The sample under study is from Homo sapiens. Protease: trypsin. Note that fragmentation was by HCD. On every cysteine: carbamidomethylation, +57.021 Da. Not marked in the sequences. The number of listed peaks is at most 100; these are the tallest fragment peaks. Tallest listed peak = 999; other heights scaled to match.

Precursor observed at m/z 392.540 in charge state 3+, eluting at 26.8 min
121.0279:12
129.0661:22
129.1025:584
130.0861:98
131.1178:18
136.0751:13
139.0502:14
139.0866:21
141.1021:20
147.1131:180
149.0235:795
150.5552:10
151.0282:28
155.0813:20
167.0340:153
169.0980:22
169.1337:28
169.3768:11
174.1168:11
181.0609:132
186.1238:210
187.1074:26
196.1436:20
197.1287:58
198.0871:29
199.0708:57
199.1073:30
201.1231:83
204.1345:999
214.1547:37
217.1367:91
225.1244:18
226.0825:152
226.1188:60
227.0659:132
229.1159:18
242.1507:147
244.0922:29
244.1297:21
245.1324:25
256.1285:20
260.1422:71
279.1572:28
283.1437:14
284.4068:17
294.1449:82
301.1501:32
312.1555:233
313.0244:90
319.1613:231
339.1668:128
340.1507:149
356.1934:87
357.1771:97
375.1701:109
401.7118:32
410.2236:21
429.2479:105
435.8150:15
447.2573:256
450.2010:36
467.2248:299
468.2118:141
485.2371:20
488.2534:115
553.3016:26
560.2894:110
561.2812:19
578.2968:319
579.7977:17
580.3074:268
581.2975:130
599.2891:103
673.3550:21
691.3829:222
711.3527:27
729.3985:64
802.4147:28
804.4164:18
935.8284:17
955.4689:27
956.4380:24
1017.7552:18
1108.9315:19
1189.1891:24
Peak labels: y1-18 129.1025, y1-17 130.0861, y1 147.1131, y2-18 186.1238, y2-17 187.1074, y2 204.1345, internal-IQ-28 214.1547, internal-IM-28 217.1367, b2-18 226.0825, b2-17 227.0659, internal-IQ 242.1507, b2 244.0922, internal-KD 244.1297, internal-IM 245.1324, internal-MK 260.1422, y3-18 301.1501, y3 319.1613, b3-18 339.1668, b3-17 340.1507, b3 357.1771, internal-MKD 375.1701, y7-17(2+) 401.7118, y7(2+) 410.2236, y4-18 429.2479, y4 447.2573, b4-18 467.2248, b4-17 468.2118, b4 485.2371, internal-IMKD 488.2534, y5-18 560.2894, y5 578.2968, b5-18 580.3074, b5-17 581.2975, y6 691.3829, b6-18 711.3527, y7-17 802.4147
Proposed peptide: QDIQIMKDGK 0.99
Share of listed intensity explained: 67%
From protein: Serine protease inhibitor Kazal-type 4 (SPINK4, O60575)
Order taken from the database: Q1-D2